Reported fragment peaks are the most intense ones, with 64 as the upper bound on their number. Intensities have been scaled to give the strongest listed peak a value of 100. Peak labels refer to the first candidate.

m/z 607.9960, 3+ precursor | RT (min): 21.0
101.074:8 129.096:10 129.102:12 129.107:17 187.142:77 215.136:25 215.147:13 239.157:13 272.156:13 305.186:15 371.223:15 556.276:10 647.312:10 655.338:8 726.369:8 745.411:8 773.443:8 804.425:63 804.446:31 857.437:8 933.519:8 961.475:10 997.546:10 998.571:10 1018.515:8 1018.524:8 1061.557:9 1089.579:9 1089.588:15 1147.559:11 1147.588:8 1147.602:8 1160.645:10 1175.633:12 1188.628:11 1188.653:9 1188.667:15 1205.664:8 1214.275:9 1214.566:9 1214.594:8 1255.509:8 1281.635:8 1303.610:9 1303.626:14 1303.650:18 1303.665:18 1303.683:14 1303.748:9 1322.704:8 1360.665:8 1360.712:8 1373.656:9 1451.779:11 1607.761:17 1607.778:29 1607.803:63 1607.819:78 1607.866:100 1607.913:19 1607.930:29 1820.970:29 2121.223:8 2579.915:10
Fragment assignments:
305.186: y3
1322.704: y12
726.369: y13²⁺
1607.819: y15
804.425: y15²⁺
215.136: b2
272.156: b3
371.223: b4
1175.633: b11
1303.683: b12
187.142: a2
ID: TIGVEFATRSIQVDGKT, 90%
Monoisotopic mass: 1820.9632 Da
Share of listed intensity explained: 30%
Backbone bonds with an ion: 7 of 16
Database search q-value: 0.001
Residues the ladder does not order: T1-I2, F6-I11, V13-D14, G15-T17

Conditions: Origin (species): Homo sapiens. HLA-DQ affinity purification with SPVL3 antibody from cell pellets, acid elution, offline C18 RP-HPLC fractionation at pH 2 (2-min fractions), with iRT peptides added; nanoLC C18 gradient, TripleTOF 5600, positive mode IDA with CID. The peptides were not produced by a protease digestion step. Note that the instrument was TripleTOF 5600.